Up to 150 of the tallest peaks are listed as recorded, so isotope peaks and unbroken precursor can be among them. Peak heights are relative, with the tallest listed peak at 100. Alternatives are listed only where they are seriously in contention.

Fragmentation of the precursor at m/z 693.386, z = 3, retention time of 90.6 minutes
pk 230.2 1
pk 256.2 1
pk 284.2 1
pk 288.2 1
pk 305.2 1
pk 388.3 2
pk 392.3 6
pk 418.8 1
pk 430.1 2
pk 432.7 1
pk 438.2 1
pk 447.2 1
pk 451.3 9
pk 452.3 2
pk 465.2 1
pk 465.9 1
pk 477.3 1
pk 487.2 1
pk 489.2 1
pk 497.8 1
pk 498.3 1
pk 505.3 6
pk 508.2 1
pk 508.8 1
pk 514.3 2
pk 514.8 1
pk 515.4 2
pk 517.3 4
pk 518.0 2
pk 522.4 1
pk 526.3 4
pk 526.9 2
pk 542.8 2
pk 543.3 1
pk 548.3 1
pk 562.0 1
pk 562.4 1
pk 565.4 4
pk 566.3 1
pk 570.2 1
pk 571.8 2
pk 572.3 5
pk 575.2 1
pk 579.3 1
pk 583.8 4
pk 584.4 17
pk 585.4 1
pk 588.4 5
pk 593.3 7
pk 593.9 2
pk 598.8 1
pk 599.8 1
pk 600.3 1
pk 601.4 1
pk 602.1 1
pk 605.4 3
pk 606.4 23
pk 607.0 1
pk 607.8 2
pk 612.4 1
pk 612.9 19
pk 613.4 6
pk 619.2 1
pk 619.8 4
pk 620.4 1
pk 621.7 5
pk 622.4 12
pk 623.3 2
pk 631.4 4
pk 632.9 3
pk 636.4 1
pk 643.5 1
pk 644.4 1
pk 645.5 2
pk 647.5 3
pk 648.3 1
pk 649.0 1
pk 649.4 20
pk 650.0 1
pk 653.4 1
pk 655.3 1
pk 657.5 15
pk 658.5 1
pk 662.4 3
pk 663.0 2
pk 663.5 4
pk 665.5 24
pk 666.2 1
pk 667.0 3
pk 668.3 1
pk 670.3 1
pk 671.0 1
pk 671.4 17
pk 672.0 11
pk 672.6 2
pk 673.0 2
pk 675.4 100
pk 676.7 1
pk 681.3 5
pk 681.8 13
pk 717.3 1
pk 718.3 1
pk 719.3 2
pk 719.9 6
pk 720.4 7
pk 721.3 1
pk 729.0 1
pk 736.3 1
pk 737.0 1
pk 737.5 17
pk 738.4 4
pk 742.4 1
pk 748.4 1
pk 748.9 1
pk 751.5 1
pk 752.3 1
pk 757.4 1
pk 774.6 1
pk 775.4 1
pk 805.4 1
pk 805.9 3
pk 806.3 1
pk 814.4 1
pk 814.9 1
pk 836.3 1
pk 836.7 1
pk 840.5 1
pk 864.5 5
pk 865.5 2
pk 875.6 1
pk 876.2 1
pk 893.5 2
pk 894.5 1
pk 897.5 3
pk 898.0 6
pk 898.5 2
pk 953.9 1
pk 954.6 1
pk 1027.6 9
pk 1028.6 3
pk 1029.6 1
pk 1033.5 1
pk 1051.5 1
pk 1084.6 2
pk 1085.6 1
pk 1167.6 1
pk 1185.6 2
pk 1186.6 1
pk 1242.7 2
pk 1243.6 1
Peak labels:
- y1 +K(tmtpro), 451.3
- y3 +GN, 622.4
- y4 +D, 737.5
- y6 +GV, 893.5
- y8++ +GT, 526.3
- b5, 864.5
- b6 +Y, 1027.6
- b7 +G, 1084.6
- b7++, 542.8
- b8 +T, 1185.6
- b8++, 593.3
- b10++ +GV, 671.4
- y3-NH3, 605.4
- y8-H2O++, 517.3
- b8-H2O++, 584.4
- b9-H2O++, 612.9
- b10-H2O++, 662.4
- b11-H2O++, 719.9
- y3 13C, 623.3
- y4 13C, 738.4
- b5 13C, 865.5
- y6 13C, 894.5
- b6 13C, 1028.6
- b7 13C, 1085.6
- b8 13C, 1186.6
Best match: (tmtpro)-FLADLYGTGVDGNK(tmtpro)
Probability: 0.90
Molecular formula: C82[13C]14H150N18[15N]4O28 | Theoretical neutral mass: 2077.1341 Da | Intensity explained: 28% | Protein match: Dipeptide-binding ABC transporter, periplasmic substrate-binding component (KY5_5211, A0A291QEU3) | Organism: Streptomyces formicae | Termini: one end was not made by the enzyme | Order taken from the database: F1-L5, G9-V10, G12-N13

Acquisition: Species: Streptomyces formicae. Sample details: material: whole-cell biomass; medium: SFM agar; time: 5 days growth. Digested with trypsin. For these measurements the instrument was Orbitrap Eclipse and fragmentation was done by CID. MS2 resolution: low (0.5 m/z tolerance).